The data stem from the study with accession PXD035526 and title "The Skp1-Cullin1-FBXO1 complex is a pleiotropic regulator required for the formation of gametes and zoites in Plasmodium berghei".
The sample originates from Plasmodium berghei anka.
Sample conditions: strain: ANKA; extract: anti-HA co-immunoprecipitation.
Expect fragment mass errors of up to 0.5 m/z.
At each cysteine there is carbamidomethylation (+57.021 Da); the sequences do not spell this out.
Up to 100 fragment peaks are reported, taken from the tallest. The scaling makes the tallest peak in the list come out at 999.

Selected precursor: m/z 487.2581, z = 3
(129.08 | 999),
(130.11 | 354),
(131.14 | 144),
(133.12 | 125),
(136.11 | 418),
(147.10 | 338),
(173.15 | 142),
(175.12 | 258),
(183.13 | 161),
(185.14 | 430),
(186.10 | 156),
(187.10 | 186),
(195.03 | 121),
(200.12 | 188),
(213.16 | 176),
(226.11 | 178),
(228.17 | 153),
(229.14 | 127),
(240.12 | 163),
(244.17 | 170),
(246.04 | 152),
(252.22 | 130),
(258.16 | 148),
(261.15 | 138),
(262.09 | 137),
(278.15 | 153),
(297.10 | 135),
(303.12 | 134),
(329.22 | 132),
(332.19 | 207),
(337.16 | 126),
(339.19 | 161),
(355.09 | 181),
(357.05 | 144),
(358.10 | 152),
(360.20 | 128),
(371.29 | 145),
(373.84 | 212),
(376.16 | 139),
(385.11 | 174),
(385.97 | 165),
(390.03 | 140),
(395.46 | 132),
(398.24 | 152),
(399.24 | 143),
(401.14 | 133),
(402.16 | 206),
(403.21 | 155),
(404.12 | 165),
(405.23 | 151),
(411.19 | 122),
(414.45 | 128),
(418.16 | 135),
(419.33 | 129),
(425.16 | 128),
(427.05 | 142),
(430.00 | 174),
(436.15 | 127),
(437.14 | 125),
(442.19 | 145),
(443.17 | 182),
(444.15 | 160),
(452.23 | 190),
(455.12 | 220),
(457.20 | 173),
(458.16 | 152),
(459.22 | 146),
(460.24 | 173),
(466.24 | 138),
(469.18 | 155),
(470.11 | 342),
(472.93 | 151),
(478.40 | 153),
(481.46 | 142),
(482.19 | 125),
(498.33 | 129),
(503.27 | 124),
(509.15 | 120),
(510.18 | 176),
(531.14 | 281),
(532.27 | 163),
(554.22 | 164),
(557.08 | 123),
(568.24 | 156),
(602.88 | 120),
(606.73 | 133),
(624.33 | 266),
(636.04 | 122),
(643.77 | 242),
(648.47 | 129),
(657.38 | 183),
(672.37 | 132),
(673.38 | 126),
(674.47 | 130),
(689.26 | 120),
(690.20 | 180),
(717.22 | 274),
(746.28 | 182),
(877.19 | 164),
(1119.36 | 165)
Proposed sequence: IVKEICGEAQANK
Estimated confidence: 0.99
Mods: only the fixed ones; Formula: C61H106N18O21S; Calculated mass: 1458.7501 Da; Precursor error: +1.6 ppm; Cleavages seen: 10 of 12; Precursor neutral mass: 1458.752 Da
Fragment ions: 129.08: y1-H2O | 147.10: y1 | 185.14: a2 | 213.16: b2 | 261.15: y2 | 332.19: y3 | 452.23: b4-H2O | 460.24: y4 | 470.11: b4 | 481.46: prec-H2O^3 | 531.14: y5 | 624.33: y11^2 | 657.38: b12^2 | 717.22: y7 | 877.19: y8 | 1119.36: y10